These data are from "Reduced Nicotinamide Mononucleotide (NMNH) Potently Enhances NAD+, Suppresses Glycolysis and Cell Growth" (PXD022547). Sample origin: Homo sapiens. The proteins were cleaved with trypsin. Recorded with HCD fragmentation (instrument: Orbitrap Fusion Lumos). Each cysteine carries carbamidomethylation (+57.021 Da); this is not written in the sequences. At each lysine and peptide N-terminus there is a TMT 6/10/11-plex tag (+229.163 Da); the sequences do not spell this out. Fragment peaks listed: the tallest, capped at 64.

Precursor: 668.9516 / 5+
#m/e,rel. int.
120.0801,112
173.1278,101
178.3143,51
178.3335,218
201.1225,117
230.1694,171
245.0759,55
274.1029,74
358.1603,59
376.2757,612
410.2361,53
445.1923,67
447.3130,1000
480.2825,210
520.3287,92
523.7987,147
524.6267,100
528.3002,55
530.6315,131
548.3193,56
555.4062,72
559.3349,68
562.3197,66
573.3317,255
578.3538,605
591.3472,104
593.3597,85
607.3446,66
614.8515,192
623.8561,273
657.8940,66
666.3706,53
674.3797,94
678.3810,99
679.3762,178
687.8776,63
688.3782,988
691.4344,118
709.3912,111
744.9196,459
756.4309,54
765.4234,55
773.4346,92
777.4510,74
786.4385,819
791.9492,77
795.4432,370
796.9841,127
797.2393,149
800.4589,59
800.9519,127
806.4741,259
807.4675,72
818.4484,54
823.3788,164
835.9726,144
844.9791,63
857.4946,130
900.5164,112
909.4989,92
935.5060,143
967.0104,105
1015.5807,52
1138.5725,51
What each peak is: y1 +K (376.2757), y2 +A (447.3130), y3 +M (578.3538), y4 +L (691.4344), y6 +ED (935.5060), b4²⁺ (480.2825), b5²⁺ +S (523.7987), b6²⁺ +V (573.3317), b7²⁺ +T (623.8561), b8²⁺ +E (688.3782), b9²⁺ +L (744.9196), b10²⁺ +T (795.4432), b11²⁺ +V (844.9791), b12²⁺ +E (909.4989), b13²⁺ +D (967.0104), b7-H2O²⁺ (614.8515), b8-H2O²⁺ (679.3762), b10-H2O²⁺ (786.4385), b11-H2O²⁺ (835.9726), b17-NH3²⁺ (1138.5725), int VT-CO (173.1278), int VT (201.1225), int ED (245.0759), int SGE (274.1029), int LED (358.1603), int TVED (445.1923), cleaved tag (230.1694)
Match: KQEDSVTELTVEDSGESLEDLMAK
Match confidence: 99%
Not ruled out: none found
Molecular formula: C133[13C]12H241N30[15N]3O53S; Monoisotopic mass: 3339.7212 Da; Residues the ladder does not order: K1-D4, S14-L18, E19-D20
Likely interfering peptide: LVIWGTDVNVAACK [z=3] - b3 (555.4062), y3 (607.3446), y4 (678.3810), y5 (777.4510)